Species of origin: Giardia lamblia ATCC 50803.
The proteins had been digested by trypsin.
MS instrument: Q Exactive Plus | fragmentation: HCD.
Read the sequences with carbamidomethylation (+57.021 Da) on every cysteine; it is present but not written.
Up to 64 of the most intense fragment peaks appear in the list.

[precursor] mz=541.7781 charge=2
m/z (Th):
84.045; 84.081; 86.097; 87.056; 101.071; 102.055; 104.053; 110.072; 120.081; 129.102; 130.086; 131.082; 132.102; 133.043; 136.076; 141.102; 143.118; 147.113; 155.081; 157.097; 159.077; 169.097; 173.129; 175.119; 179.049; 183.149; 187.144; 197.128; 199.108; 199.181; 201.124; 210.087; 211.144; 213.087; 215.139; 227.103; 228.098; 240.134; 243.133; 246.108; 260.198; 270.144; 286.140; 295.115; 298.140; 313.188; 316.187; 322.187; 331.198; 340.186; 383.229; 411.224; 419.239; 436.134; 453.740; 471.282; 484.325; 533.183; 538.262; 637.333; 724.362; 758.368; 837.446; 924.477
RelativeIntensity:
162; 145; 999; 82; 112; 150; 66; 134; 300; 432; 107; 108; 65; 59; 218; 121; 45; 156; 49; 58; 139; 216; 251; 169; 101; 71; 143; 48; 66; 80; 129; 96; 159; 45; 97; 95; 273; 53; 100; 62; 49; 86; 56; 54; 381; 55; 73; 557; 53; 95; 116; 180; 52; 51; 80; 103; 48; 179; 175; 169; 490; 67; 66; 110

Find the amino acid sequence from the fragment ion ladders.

Precursor neutral mass is 1081.542 Da (m/z 541.7781, charge state 2+).

From a start of water plus a proton (19.018), the y ions read from the C-terminal end:
y1 175.119: +156.101 = R
y2 322.187: +147.068 = F
y4 538.262: +216.075 = a gap, perhaps D + T, or E + S
y5 637.333: +99.071 = V
y6 724.362: +87.029 = S
y7 837.446: +113.084 = L/I
y8 924.477: +87.031 = S
Subtracting the last y ion from MH+: 158.07 = a gap, perhaps A + S, or G + T

b-ion series, N-terminus onward, starting at 1.007 (a proton):
b2 159.077: +158.070 = a gap, perhaps A + S, or G + T
b3 246.108: +87.031 = S

Together the steps give [gap 158.070]SLSV[gap 216.075]FR, with each open stretch written as its mass. Any L could be I.

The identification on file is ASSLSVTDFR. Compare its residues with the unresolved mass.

The gap of 158.070 is AS, calculated 158.069.
The gap of 216.075 is TD, calculated 216.075.
Calculated mass 1081.540 Da; observed 1081.542 Da.

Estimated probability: 99%
Marked peaks: 86.097 -> imm L/I | 120.081 -> imm F | 131.082 -> a2 | 159.077 -> b2 | 175.119 -> y1 | 228.098 -> b3-H2O | 246.108 -> b3 | 322.187 -> y2 | 453.740 -> y8-H2O²⁺ | 538.262 -> y4 | 637.333 -> y5 | 724.362 -> y6 | 837.446 -> y7 | 924.477 -> y8